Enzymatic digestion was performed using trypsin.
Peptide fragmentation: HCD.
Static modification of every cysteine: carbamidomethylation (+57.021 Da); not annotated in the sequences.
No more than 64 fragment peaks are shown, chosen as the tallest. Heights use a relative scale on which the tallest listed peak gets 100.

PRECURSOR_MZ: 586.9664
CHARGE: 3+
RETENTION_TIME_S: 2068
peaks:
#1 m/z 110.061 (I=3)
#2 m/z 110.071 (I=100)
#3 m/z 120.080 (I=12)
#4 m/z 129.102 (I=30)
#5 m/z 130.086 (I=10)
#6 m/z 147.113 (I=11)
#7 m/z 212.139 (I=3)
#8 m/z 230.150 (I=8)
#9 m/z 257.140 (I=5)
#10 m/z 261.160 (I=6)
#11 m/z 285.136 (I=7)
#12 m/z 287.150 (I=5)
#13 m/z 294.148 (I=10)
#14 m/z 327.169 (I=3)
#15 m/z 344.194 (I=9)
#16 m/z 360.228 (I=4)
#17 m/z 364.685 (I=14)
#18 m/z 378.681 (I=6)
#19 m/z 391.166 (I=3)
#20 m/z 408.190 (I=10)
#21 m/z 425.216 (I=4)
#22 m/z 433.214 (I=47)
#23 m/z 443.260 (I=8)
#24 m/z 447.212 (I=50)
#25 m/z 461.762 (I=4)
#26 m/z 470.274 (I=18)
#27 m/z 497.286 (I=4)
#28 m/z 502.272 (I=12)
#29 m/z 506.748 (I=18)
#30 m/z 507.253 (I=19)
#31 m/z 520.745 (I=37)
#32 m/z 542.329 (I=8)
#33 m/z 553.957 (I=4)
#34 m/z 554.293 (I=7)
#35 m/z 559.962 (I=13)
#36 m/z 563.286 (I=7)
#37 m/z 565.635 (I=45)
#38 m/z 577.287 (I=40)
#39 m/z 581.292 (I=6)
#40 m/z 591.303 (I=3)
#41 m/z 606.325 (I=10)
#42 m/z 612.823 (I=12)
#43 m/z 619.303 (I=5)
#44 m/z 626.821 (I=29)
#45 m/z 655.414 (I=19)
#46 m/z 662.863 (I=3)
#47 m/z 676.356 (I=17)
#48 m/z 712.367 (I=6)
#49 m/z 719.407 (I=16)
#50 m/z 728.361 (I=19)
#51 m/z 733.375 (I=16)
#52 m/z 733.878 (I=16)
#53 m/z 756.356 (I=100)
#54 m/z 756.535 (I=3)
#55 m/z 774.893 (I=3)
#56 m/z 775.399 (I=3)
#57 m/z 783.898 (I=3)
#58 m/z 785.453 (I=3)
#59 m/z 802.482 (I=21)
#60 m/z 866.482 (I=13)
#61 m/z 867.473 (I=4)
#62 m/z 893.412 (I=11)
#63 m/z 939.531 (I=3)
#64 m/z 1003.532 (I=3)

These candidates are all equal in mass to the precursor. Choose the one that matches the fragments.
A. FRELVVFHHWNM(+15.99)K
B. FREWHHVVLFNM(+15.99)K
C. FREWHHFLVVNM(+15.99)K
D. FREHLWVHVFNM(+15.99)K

FREWHHFLVVNM(+15.99)K (C). Match counts for b and y ions: 7 for A, 15 for B, 21 for C and 7 for D.

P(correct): 0.99
Ions assigned: y1 +K 147.113; y2 +M(+15.99) 294.148; y3 +N 408.190; y4 +V 507.253; y5 +V 606.325; y6 +L 719.407; y7 +F 866.482; y8 +H 1003.532; y8^2+ 502.272; y11^2+ +EWH 728.361; b3 +FRE 433.214; b4 +W 619.303; b5 +H 756.356; b5^2+ 378.681; b6 +H 893.412; b6^2+ 447.212; b7^2+ +F 520.745; b8^2+ +L 577.287; b9^2+ +V 626.821; b10^2+ +V 676.356; b11^2+ +N 733.375; y1-18 129.102; y1-17 130.086; y2-64 230.150; y3-64 344.194; y3-17 391.166; y4-64 443.260; y5-64 542.329; y6-64 655.414; y7-64 802.482; y8-64^2+ 470.274; b2-17 287.150; a4 591.303; precursor-64^3+ 565.635; precursor-17^3+ 581.292; internal HF-28 257.140; internal FL 261.160; internal HF 285.136; internal FLV 360.228; internal HFLV 497.286; imm(H) 110.071; imm(F) 120.080; b11^2+ isotope 733.878